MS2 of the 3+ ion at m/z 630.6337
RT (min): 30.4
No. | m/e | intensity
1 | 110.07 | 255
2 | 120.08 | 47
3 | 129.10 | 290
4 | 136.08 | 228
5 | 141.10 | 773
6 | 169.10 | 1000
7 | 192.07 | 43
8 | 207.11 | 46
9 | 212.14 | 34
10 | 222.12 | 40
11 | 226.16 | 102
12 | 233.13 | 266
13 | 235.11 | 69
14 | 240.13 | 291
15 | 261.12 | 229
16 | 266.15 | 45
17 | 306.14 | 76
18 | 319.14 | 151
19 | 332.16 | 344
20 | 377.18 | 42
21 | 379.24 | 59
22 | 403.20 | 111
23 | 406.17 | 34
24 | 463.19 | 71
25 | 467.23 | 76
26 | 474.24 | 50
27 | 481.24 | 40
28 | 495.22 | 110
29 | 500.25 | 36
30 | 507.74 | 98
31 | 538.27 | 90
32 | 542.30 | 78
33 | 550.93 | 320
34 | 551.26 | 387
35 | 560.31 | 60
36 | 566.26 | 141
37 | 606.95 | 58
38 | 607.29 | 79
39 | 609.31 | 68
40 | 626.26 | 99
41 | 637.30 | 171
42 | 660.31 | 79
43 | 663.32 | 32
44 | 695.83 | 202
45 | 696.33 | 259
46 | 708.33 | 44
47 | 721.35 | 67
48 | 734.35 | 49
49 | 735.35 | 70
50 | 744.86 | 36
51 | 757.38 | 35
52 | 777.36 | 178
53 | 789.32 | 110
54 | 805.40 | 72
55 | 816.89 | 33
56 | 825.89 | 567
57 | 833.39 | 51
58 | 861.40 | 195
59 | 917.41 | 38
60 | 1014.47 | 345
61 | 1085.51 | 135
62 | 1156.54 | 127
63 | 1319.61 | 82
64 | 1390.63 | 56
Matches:
1. APAPYAYAAPKYYGSHY [near certain, 99%]
Monoisotopic mass: 1888.8784 Da; Precursor error: +0.4 ppm; Share of listed intensity explained: 87%; Cleavages seen: 15 of 16; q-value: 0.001
Ion assignments: {"y2": 319.14, "y3": 406.17, "y4": 463.19, "y5": 626.26, "y6": 789.32, "y7": 917.41, "y8": 1014.47, "y8++": 507.74, "y9": 1085.51, "y10": 1156.54, "y11": 1319.61, "y11++": 660.31, "y12++": 695.83, "y13++": 777.36, "y14++": 825.89, "y14+++": 550.93, "y15++": 861.40, "y16+++": 606.95, "b2": 169.10, "b3": 240.13, "b5": 500.25, "b7": 734.35, "b8": 805.40, "y14-H2O++": 816.89, "b3-H2O": 222.12, "a2": 141.10, "a3": 212.14, "internal YA-CO": 207.11, "internal PK": 226.16, "internal PY-CO": 233.13, "internal YA": 235.11, "internal PY": 261.12, "internal PAP": 266.15, "internal AYA": 306.14, "internal APY": 332.16, "internal AYAA": 377.18, "internal APYA": 403.20, "internal PYAY": 495.22, "internal PYAYA": 566.26, "internal PKYYG": 609.31, "internal PYAYAA": 637.30, "internal PAPYAY": 663.32, "internal PKYYGS": 696.33, "H immonium": 110.07, "Y immonium": 136.08, "y14+++ iso1": 551.26, "y16+++ iso1": 607.29}

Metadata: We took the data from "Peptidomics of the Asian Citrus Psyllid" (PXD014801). The sample was obtained from Diaphorina citri. Prep note: protease digestion skipped. Data acquired on Orbitrap Fusion Lumos.